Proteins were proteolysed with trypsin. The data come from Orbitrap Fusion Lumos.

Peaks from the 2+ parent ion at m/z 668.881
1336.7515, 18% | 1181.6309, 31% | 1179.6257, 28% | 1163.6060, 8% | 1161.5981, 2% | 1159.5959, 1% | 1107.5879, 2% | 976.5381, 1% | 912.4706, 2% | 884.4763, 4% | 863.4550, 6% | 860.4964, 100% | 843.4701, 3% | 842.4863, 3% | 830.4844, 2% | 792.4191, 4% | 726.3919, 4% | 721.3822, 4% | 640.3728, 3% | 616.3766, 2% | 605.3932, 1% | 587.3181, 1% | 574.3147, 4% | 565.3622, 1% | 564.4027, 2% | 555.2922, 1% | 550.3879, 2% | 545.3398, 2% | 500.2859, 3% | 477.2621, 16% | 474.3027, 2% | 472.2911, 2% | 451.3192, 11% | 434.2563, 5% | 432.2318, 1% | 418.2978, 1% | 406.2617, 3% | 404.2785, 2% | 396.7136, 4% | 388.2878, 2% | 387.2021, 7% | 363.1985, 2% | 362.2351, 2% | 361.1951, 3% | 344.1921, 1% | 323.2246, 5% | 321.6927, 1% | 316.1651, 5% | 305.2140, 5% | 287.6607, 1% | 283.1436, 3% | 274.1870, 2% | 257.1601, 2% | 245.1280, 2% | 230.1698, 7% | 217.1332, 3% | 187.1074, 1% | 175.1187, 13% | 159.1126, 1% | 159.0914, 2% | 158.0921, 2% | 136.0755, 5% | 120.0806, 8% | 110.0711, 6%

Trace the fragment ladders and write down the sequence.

Converting the precursor at m/z 668.881 (2+) to neutral mass gives 1335.747 Da.

The y series is read from the C-terminus and starts from water plus a proton (19.018):
y1 175.1187: +156.1009 = R
y2 274.1870: +99.0683 = V
y4 474.3027: +200.1157 = a gap that may be L/I + S, or T + V (this step gives no order)
y5 545.3398: +71.0371 = A
y6 616.3766: +71.0368 = A
y8 860.4964: +244.1198 = a gap that may be F + P, or L/I + M (this step gives no order)
How far from the last y ion to MH+? 476.26 = a gap that may be D + G, after taking off the terminal +304.21 (this step gives no order)

b series read N-terminus first; origin at a proton (1.007):
b1 362.2351: +361.2278 = G with the terminal +304.21
b2 477.2621: +115.0270 = D
b3 574.3147: +97.0526 = P
b4 721.3822: +147.0675 = F
b5 792.4191: +71.0369 = A
b6 863.4550: +71.0359 = A
b7 976.5381: +113.0831 = L/I
Subtract the last b ion from the whole peptide (MH+, less water): 342.21 = an open gap

The complement of y 274.1870 lies 87.04 from b 976.5381: S

Spectrum assigned to (+304.21)-GDPFAALSVR (calc. 1335.747 Da). Note that the steps do not separate L from I.

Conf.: near certain, 99%
Fragment assignments: 860.50 is y8; 1336.75 is precursor; 477.26 is b2; 175.12 is y1; 120.08 is imm F; 387.20 is int. PFAA; 863.46 is b6; 316.17 is int. PFA; 305.21 is intact tag; 792.42 is b5; 574.31 is b3; 721.38 is b4; 842.49 is y8-H2O; 843.47 is y8-NH3; 500.29 is int. PFAAL; 217.13 is int. PF-CO; 158.09 is y1-NH3; 362.24 is b1; 545.34 is y5; 245.13 is int. PF; 474.30 is y4; 274.19 is y2; 616.38 is y6; 257.16 is y2-NH3; 344.19 is y3-NH3; 587.32 is int. PFAALS; 159.11 is int. SV-CO; 976.54 is b7; 187.11 is int. SV